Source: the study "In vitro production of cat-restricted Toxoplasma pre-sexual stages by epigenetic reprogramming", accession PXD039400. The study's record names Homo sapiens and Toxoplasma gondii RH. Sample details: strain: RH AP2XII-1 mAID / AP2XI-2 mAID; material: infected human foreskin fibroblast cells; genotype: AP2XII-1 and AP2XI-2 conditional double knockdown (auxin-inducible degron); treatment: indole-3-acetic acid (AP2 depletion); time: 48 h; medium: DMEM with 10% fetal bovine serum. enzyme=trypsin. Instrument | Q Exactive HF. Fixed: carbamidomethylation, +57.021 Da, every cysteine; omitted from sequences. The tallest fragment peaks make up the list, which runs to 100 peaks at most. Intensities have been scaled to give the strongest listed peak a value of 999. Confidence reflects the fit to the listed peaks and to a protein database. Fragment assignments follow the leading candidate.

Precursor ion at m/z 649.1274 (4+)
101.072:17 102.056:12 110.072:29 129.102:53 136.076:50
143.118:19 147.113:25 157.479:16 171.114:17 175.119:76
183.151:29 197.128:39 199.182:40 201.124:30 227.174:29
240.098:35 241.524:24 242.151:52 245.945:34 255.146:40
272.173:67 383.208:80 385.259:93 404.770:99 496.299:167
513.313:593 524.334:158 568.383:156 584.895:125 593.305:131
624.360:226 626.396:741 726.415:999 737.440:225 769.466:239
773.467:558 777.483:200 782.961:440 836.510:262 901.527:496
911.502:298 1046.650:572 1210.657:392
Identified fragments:
m/z 175.119: y1 +R
m/z 272.173: y2 +P
m/z 385.259: y3 +L
m/z 513.313: y4 +Q
m/z 626.396: y5 +I
m/z 773.467: y6 +F
m/z 901.527: y7 +Q
m/z 568.383: b5
m/z 726.415: b13²⁺
m/z 782.961: b14²⁺ +L
m/z 255.146: y2-NH3
m/z 143.118: int GL-CO
m/z 171.114: int GL
m/z 199.182: int LI-CO
m/z 227.174: int LI
m/z 242.151: int LQ
m/z 101.072: imm. Q
m/z 102.056: imm. E
Proposed peptides: {"KLINVVDELRDVGLQQFIQLPR": "firm"}
Formula: C117H197N33O33 | Calculated monoisotopic mass: 2592.4752 Da | Error: +2.1 ppm | Share of listed intensity explained: 56% | Backbone bonds with an ion: 10 of 21 | Protein: Dynamin-like protein, putative (BN1205_058930, B9Q341) | Species: Toxoplasma gondii | Neutral mass: 2592.480 Da | Residues the ladder does not order: K1-V5, V6-G13